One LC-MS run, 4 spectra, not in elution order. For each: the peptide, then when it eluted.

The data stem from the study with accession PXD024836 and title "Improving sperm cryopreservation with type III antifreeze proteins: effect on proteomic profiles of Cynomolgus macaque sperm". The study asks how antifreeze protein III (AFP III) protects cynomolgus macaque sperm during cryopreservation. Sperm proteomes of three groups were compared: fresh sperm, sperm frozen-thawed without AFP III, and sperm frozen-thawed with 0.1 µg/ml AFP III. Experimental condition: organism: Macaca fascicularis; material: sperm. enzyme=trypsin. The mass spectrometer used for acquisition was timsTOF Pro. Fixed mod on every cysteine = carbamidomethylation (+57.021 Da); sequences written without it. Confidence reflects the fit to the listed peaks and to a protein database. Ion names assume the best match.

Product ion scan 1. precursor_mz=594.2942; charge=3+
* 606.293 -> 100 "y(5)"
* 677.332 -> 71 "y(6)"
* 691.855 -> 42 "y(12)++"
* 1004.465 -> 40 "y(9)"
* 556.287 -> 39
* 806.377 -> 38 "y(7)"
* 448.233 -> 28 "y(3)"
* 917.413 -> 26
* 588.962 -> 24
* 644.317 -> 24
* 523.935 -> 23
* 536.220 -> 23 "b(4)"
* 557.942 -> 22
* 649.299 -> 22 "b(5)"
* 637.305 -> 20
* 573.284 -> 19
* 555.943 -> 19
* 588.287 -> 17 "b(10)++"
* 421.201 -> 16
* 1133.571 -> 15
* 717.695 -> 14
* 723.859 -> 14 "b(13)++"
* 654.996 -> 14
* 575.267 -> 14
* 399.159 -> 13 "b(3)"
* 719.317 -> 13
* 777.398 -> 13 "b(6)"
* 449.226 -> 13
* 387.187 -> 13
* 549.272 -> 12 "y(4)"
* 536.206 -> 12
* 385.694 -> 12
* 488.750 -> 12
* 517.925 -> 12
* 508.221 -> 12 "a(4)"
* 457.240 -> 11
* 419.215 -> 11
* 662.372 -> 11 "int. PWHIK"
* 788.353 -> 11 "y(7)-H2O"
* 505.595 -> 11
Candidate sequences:
1) DPWHIKPTEAGTICR (prob. 0.99)
Elution time: 24.5 minutes

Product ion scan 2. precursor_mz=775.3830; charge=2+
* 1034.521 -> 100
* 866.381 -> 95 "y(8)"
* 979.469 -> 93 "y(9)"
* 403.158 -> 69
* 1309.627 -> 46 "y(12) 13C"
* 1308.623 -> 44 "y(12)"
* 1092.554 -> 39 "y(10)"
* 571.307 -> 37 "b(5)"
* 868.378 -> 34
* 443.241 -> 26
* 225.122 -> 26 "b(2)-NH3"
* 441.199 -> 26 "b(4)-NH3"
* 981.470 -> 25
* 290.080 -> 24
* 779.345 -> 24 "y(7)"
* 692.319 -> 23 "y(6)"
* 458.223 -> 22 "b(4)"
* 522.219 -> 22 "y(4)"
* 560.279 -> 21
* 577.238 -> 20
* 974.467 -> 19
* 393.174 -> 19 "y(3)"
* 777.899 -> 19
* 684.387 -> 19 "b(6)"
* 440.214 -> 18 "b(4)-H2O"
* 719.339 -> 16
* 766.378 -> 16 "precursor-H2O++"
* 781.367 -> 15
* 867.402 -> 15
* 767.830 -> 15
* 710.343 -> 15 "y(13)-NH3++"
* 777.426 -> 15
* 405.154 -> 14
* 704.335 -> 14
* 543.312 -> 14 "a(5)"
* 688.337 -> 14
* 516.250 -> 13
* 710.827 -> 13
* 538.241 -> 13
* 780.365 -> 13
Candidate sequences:
1) LQSELLSSGLEDMK (prob. 0.99)
Elution time: 46.2 minutes

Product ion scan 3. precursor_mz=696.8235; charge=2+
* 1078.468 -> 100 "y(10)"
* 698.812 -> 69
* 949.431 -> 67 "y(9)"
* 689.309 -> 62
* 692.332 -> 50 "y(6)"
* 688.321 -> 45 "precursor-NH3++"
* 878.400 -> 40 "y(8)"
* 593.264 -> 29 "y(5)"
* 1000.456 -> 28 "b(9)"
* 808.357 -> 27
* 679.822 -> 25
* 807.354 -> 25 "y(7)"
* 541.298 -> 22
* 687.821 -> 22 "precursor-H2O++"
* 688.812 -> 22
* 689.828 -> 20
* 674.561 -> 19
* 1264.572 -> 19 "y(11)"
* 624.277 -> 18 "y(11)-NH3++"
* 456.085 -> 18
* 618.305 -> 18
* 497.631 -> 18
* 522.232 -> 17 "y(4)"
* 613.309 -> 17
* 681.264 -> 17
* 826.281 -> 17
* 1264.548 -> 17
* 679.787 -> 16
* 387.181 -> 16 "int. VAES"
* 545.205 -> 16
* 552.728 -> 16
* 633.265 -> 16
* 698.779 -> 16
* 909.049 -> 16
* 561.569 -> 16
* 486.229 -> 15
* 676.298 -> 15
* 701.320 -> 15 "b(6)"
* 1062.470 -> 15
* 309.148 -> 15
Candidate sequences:
1) KWEAADVAESMR (prob. 0.99)
Elution time: 22.7 minutes

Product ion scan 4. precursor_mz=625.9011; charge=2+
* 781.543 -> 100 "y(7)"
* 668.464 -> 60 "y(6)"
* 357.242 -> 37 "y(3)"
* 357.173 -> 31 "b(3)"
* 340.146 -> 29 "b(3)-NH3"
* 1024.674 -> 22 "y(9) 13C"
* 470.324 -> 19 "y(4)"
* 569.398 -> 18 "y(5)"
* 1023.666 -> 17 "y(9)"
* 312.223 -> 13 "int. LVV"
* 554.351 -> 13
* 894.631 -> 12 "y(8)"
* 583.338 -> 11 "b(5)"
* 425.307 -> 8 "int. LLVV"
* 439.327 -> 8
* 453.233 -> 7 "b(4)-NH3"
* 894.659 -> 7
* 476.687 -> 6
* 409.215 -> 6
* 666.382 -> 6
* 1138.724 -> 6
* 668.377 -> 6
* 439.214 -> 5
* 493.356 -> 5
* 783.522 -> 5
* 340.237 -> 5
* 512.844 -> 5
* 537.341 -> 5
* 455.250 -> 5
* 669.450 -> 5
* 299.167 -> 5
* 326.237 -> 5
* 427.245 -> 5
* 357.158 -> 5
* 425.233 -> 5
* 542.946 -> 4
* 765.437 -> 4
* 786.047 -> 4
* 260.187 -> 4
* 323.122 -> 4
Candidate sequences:
1) LNELLVVIPLK (prob. 0.99)
Elution time: 68.4 minutes